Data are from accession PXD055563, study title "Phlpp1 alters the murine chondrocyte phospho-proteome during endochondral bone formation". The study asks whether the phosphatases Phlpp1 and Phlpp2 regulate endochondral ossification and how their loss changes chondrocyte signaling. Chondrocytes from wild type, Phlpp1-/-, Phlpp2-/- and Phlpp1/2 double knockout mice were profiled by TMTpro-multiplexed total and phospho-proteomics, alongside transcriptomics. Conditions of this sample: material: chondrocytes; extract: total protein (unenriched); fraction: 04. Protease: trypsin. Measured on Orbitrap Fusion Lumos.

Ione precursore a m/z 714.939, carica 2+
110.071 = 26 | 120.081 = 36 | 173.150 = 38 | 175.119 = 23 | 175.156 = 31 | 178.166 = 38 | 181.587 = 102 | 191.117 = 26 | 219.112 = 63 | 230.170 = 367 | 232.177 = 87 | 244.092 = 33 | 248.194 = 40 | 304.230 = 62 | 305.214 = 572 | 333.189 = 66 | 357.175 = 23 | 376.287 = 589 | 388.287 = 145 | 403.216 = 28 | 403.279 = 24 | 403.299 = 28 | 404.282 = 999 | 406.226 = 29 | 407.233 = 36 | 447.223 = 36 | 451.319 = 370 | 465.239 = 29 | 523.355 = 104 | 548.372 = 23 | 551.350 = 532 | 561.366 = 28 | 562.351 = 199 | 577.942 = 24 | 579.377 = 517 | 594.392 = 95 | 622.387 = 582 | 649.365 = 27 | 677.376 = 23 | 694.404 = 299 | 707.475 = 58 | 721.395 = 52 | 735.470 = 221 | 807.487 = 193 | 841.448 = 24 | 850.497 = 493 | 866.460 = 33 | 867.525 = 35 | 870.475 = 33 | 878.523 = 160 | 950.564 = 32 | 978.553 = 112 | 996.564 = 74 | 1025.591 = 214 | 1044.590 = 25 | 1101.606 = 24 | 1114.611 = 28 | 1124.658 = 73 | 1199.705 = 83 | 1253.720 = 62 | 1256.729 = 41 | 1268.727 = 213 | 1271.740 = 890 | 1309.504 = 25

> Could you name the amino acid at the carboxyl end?
It is lysine (K).

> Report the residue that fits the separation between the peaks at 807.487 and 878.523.
Observed difference: 71.036. Matching residue: alanine (A). Residue mass: 71.037.

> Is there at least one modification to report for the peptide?
Reportable modification: yes; a TMTpro tag on the N-terminus and a TMTpro tag on K7.

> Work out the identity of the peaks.
ion	m/z
y1+ +K(tmtpro)	451.319
y2+ +Q	579.377
y3+ +D	694.404
y4+ +L	807.487
y5+ +A	878.523
y6+ +F	1025.591
b1+ +(tmtpro)-V	404.282
b2+ +F	551.350
b3+ +A	622.387
b4+ +L	735.470
b5+ +D	850.497
b6+ +Q	978.553
y2-H2O+	561.366
y2-NH3+	562.351
y3-NH3+	677.376
a1+	376.287
a2+	523.355
a3+	594.392
a4+	707.475
a6+	950.564
FA-CO internal	191.117
FA internal	219.112
DQ internal	244.092
LDQ internal	357.175
FALD internal	447.223
F immonium	120.081
tag ion	305.214

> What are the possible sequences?
(tmtpro)-VFALDQK(tmtpro)
ID confidence: confident

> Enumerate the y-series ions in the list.
y1, y2, y3, y4, y5 and y6.

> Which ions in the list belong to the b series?
b1, b2, b3, b4, b5 and b6.